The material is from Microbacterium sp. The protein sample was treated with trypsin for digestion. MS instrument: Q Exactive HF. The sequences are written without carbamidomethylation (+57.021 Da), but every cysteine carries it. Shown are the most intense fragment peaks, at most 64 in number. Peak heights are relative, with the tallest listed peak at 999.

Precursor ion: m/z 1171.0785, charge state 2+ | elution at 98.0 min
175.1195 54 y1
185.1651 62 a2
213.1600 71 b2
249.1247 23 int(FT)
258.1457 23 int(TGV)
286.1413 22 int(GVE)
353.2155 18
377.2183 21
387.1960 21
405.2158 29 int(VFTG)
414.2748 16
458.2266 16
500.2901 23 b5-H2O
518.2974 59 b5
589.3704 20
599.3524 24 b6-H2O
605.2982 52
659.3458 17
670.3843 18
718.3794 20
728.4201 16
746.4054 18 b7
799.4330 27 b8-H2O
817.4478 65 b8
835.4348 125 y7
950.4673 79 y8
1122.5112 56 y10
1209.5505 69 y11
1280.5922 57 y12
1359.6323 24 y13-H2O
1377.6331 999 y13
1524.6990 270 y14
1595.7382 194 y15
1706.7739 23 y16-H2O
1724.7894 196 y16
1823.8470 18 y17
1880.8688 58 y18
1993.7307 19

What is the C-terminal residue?
Arginine, written R.

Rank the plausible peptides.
{"LVFTGVEAFPASGDDSEMTVLR": 0.99}

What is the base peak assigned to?
That peak, m/z 1377.6331, is y13: the last 13 residues (PASGDDSEMTVLR), charge 1+.

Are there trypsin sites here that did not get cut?
Count: 0.

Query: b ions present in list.
b2, b5, b7 and b8.

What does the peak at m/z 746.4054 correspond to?
m/z 746.4054 is labelled b7, which refers to the first 7 residues (LVFTGVE), charge 1+.